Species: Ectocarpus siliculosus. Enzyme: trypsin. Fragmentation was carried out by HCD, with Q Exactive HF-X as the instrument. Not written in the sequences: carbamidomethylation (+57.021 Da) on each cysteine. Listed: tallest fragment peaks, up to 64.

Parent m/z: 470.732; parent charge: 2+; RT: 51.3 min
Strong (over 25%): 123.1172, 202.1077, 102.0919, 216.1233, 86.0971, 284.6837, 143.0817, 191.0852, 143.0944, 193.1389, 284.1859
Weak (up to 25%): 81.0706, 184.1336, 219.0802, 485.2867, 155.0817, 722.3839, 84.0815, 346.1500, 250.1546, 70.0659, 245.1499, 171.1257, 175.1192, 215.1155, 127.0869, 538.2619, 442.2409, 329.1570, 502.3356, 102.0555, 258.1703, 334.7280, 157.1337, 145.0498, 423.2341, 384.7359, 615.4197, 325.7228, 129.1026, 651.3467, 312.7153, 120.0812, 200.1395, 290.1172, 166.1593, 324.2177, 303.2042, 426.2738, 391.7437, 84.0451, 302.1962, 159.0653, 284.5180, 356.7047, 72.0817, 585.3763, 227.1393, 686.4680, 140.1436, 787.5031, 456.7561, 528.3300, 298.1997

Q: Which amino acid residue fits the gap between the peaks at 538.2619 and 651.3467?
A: Delta = 113.0848; match: leucine or isoleucine (L/I) (residue mass 113.0841).

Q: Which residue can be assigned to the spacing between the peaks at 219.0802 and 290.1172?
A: Observed 71.0370, residue mass 71.0371, matched to alanine (A).

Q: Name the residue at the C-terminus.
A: R, that is, arginine.

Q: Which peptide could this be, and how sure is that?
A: SMAIDFTR
ID confidence: confident
Next best: none close

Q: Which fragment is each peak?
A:
86.0971  imm L/I
120.0812  imm F
175.1192  y1
191.0852  a2
219.0802  b2
290.1172  b3
423.2341  y3
538.2619  y4
651.3467  y5
722.3839  y6